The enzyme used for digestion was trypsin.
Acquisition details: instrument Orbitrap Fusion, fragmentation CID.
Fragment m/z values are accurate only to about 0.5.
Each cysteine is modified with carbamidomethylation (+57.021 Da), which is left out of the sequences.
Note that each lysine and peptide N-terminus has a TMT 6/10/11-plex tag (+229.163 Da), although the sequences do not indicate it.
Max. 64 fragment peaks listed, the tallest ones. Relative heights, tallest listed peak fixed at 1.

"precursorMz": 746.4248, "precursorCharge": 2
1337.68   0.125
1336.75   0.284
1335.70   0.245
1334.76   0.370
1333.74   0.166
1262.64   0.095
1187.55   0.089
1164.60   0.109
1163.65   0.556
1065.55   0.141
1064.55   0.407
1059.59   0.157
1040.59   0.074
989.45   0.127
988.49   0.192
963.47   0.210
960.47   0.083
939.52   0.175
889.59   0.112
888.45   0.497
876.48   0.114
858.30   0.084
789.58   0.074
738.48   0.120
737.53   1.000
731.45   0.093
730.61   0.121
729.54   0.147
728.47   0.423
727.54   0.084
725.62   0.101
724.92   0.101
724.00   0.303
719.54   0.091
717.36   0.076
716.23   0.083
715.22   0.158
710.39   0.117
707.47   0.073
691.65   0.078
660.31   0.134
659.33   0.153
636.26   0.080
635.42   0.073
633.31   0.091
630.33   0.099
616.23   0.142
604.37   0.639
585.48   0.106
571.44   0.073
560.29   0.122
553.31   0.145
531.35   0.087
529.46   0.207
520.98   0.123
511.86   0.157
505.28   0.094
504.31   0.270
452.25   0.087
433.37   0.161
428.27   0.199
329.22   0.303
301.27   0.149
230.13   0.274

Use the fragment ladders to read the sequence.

Precursor (2+) at m/z 746.4248: neutral mass 1490.835 Da.

Here is the y series, read from the C-terminus and starting from water plus a proton (19.018):
y2 433.37: +414.35 = a gap consistent with G + K(+229.16)
y3 504.31: +70.94 = A
y4 633.31: +129.00 = E
y6 876.48: +243.17 = a gap consistent with D + Q, or E + N, or G + W, or R + S
y7 963.47: +86.99 = S
y8 1064.55: +101.08 = T
y9 1163.65: +99.10 = V
Between the last y ion and the whole peptide (MH+): 328.19 = V with the terminal +229.16

Start at 1.007 (a proton) and follow the b series from the N-terminus:
b1 329.22: +328.21 = V with the terminal +229.16
b2 428.27: +99.05 = V
b3 529.46: +101.19 = T
b4 616.23: +86.77 = S
b? 988.49: +372.26 = a gap consistent with W + W
b? 1059.59: +71.10 = A
Step from the final b ion to the whole peptide (MH+ - H2O): 414.24 = a gap consistent with G + K(+229.16)

From these steps alone: VVTS[gap 243.17]EA[gap 414.35].

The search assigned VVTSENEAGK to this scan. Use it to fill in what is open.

243.17 = EN (calculated 243.086)
414.35 = GK[TMT6plex] (calculated 414.279)
The peptide's calculated mass is 1490.835 Da.

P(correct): 99%
Annotated peaks: a1 at 301.27; b1 at 329.22; b2 at 428.27; y2 at 433.37; y3 at 504.31; y3 13C at 505.28; b3 at 529.46; b4 at 616.23; y4 at 633.31; precursor-18^2 at 737.53; y6 at 876.48; a7 at 960.47; y7 at 963.47; b7 at 988.49; b7 13C at 989.45; b8 at 1059.59; y8 at 1064.55; y8 13C at 1065.55; y9 at 1163.65; y9 13C at 1164.60